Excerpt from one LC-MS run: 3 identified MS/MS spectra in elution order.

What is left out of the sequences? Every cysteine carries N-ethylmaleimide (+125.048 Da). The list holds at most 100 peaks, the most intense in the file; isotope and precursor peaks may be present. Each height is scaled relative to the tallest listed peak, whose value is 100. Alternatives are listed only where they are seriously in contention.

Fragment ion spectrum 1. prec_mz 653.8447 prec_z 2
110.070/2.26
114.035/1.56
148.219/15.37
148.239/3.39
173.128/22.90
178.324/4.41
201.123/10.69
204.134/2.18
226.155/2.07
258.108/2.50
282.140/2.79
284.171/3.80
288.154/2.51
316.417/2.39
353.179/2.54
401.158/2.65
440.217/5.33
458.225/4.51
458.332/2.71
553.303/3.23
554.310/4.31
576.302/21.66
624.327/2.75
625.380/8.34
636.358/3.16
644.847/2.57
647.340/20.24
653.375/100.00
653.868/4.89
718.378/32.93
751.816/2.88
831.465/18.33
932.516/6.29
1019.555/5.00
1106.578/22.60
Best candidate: SISSTLAAPSSSAK (near certain)
Bonds covered: 7 of 13 | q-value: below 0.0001 | Stretches of unproven order: S1-I2, P9-K14
Annotated peaks: y(8) (718.38), a(2) (173.13), y(12) (1106.58), y(6) (576.30), y(7) (647.34), y(9) (831.47), b(2) (201.12), y(10) (932.52), y(11) (1019.56), b(5)-H2O (458.23), parent-H2O++ (644.85), b(3) (288.15)

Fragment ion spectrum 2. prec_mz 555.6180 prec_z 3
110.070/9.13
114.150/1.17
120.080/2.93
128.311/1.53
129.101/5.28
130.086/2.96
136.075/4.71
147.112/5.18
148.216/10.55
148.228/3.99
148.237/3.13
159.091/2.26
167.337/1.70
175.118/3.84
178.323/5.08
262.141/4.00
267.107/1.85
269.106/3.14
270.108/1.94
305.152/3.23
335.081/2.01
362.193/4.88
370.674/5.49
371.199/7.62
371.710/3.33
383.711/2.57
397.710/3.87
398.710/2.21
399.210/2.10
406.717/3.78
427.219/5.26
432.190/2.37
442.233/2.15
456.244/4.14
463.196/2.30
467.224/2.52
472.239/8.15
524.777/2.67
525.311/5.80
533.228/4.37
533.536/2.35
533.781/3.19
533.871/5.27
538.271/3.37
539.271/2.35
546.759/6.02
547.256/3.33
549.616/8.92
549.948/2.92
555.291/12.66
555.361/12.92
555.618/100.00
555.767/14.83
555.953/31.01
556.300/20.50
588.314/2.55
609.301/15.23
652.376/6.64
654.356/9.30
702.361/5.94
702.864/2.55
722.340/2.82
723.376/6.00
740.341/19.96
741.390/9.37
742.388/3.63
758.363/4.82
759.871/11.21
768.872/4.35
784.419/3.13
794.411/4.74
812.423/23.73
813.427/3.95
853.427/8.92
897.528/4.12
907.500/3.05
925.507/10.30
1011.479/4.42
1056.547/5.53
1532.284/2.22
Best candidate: RPISAESAIMHLD(-18.01)DK (very likely)
Bonds covered: 9 of 14 | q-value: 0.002 | Stretches of unproven order: R1-A5, L12-D13
Annotated peaks: parent+++ (555.62), parent+++ isotope (555.95), b(8) (812.42), y(6) (740.34), y(5) (609.30), b(14)++ (759.87), b(9) (925.51), b(7) (741.39), b(6) (654.36), imm(H) (110.07), parent-H2O+++ (549.62), y(7) (853.43), y(4) (472.24), b(7)++ (371.20), b(7)-H2O (723.38), b(13)++ (702.36), b(5) (525.31), b(10) (1056.55), y(6)++ (370.67), y(1)-H2O (129.10), y(7)++ (427.22), y(1) (147.11), b(7)-H2O++ (362.19), b(8)-H2O (794.41), y(9) (1011.48), y(2) (262.14), b(8) isotope (813.43), b(8)-H2O++ (397.71), b(3)-H2O++ (175.12), b(8)++ (406.72), b(7) isotope (742.39), y(5)++ (305.15), MH internal (269.11), b(9)-H2O (907.50), y(1)-NH3 (130.09), parent-H2O+++ isotope (549.95), y(6)-H2O (722.34), b(11)-H2O++ (588.31), b(13)++ isotope (702.86), HLD(-18.01)D internal (463.20)

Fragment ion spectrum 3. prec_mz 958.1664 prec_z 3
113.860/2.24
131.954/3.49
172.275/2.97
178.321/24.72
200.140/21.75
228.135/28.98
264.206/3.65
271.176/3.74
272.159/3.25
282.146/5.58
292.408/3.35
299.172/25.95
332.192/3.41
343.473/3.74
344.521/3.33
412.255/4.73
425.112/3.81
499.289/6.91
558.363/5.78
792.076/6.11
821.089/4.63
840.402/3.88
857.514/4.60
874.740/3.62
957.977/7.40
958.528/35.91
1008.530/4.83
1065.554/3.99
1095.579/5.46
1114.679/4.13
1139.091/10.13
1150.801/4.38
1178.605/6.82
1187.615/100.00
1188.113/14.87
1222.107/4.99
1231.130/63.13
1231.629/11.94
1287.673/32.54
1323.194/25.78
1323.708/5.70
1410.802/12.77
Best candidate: NLALSPSSSSTSSDKPQASGLAIDLIQGK (very likely)
Bonds covered: 11 of 28 | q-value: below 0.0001 | Organism: Rhodotorula toruloides | Stretches of unproven order: N1-L2, S10-K15, P16-L21, A22-D24, Q27-K29
Annotated peaks: y(24)++ (1187.62), y(25)++ (1231.13), y(26)++ (1287.67), b(2) (228.14), b(3) (299.17), y(27)++ (1323.19), a(2) (200.14), y(24)++ isotope (1188.11), y(14) (1410.80), y(25)++ isotope (1231.63), y(23)++ (1139.09), b(5) (499.29), y(24)-H2O++ (1178.61), y(5) (558.36), b(3)-NH3 (282.15), y(22)++ (1095.58), y(20)++ (1008.53), b(4) (412.26), y(8) (857.51), b(9)-NH3 (840.40), a(3) (271.18), y(3) (332.19), ALS internal (272.16)

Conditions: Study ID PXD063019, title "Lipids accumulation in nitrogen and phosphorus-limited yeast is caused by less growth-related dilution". The study's record names Yarrowia lipolytica and Rhodotorula toruloides. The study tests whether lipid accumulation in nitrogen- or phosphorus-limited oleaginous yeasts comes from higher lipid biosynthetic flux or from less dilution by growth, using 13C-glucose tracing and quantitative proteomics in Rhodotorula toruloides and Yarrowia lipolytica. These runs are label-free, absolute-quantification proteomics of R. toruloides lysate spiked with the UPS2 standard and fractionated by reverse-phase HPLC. The sample: strain: IFO0880; material: cells; method: label-free data-dependent acquisition, Orbitrap Fusion Lumos. The protease used was trypsin. The peptide ions were fragmented by HCD.